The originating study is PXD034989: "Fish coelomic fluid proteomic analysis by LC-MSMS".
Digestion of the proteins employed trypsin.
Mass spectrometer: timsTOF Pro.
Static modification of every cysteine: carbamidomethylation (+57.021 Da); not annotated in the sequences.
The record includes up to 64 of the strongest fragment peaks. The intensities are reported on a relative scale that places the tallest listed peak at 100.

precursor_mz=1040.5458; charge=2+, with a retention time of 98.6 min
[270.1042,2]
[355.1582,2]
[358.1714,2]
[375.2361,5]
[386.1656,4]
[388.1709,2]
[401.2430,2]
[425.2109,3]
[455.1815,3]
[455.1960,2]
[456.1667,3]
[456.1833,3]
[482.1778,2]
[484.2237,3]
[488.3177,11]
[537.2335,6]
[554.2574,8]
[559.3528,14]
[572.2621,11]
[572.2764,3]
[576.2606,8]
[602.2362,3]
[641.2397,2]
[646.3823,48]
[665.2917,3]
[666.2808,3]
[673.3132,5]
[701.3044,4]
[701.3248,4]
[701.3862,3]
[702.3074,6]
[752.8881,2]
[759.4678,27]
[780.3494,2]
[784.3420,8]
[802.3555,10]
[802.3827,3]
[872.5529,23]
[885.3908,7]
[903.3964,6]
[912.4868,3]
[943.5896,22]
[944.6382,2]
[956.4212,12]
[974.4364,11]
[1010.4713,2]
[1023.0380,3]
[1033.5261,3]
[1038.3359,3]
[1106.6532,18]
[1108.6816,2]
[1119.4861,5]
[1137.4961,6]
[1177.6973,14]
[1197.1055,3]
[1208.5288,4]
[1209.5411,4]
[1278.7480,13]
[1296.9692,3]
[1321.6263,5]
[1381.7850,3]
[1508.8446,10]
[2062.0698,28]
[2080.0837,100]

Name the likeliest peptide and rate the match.
1. ANAESVETTAYALLSALSLR, probability 99%

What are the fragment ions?
2080.0837 = precursor; 646.3823 = y6; 759.4678 = y7; 872.5529 = y8; 943.5896 = y9; 1106.6532 = y10; 1177.6973 = y11; 559.3528 = y5; 1278.7480 = y12; 956.4212 = b10-H2O; 974.4364 = b10; 572.2621 = b6; 488.3177 = y4; 802.3555 = b8; 1508.8446 = y14; 554.2574 = b6-H2O; 784.3420 = b8-H2O; 885.3908 = b9-H2O; 903.3964 = b9; 1137.4961 = b11; 673.3132 = a7; 375.2361 = y3; 1321.6263 = b13; 1119.4861 = b11-H2O; 1209.5411 = b12 13C; 1208.5288 = b12; 701.3044 = b7; 386.1656 = b4; 455.1815 = b5-H2O; 456.1667 = b5-NH3; 912.4868 = y17++; 358.1714 = a4